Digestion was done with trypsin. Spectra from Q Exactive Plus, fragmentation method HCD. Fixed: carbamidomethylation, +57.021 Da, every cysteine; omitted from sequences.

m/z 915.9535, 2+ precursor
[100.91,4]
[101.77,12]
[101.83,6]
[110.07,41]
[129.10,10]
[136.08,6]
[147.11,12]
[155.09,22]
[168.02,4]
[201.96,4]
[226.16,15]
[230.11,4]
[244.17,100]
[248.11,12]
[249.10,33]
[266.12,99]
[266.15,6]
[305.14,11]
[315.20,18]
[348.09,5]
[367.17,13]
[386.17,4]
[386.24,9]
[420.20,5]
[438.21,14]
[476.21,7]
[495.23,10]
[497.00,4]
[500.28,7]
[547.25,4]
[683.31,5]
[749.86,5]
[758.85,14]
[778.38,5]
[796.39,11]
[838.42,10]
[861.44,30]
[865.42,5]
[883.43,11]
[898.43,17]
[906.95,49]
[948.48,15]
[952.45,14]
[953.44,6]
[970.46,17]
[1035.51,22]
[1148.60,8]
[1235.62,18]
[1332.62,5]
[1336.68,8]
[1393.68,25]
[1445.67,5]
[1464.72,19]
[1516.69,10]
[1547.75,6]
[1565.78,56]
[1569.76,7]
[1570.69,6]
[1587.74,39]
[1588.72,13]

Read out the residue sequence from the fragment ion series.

In neutral form, the 2+ precursor at m/z 915.9535 has a mass of 1829.892 Da.

Starting from water plus a proton (19.018), the y series reads from the C-terminus:
y1 147.11: +128.09 = K
y2 244.17: +97.06 = P
y3 315.20: +71.03 = A
y4 386.24: +71.04 = A
y5 500.28: +114.04 = N
y 861.44: +361.16 = residues left unassigned
y 948.48: +87.04 = S
y 1035.51: +87.03 = S
y 1148.60: +113.09 = L/I
y 1235.62: +87.02 = S
y 1336.68: +101.06 = T
y 1393.68: +57.00 = G
y 1464.72: +71.04 = A
y 1565.78: +101.06 = T
Subtracting the last y ion from MH+: 265.12 = a gap (could be H + Q, in either order)

b ladder as read from the N-terminus, with a proton (1.007) as the base:
b2 266.12: +265.11 = a gap (could be H + Q, in either order)
b3 367.17: +101.05 = T
b4 438.21: +71.04 = A
b5 495.23: +57.02 = G
b7 683.31: +188.08 = a gap (could be G + M, or S + T, in either order)
b8 796.39: +113.08 = L/I
b9 883.43: +87.04 = S
b10 970.46: +87.03 = S
b 1445.67: +475.21 = residues left unassigned
b 1516.69: +71.02 = A
b 1587.74: +71.05 = A
Last b ion to MH+ minus water: 225.15 = a gap (could be K + P, in either order)

Putting the steps together: [gap 265.11]TAGTSLSS[gap 361.16]NAAPK. This is not a full sequence. Each L may be isoleucine.

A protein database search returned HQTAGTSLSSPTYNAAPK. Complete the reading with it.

Gap 265.11 -> HQ (265.117)
Gap 361.16 -> PTY (361.164)
Calculated mass 1829.891 Da; observed 1829.892 Da.

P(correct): 0.99
What each peak is: 147.11 = y1, 244.17 = y2, 315.20 = y3, 386.24 = y4, 500.28 = y5, 861.44 = y8, 948.48 = y9, 1035.51 = y10, 1148.60 = y11, 1235.62 = y12, 1336.68 = y13, 1393.68 = y14, 1464.72 = y15, 1565.78 = y16, 266.12 = b2, 367.17 = b3, 438.21 = b4, 495.23 = b5, 683.31 = b7, 796.39 = b8, 883.43 = b9, 970.46 = b10, 1445.67 = b14, 1516.69 = b15, 758.85 = b15^2, 1587.74 = b16, 129.10 = y1-H2O, 226.16 = y2-H2O, 1547.75 = y16-H2O, 838.42 = y17-H2O^2, 248.11 = b2-H2O, 249.10 = b2-NH3, 420.20 = b4-H2O, 778.38 = b8-H2O, 865.42 = b9-H2O, 952.45 = b10-H2O, 953.44 = b10-NH3, 749.86 = b15-H2O^2, 1570.69 = b16-NH3, 906.95 = precursor-H2O^2, 230.11 = internal QT, 476.21 = internal PTYN, 547.25 = internal PTYNA, 110.07 = imm(H), 136.08 = imm(Y)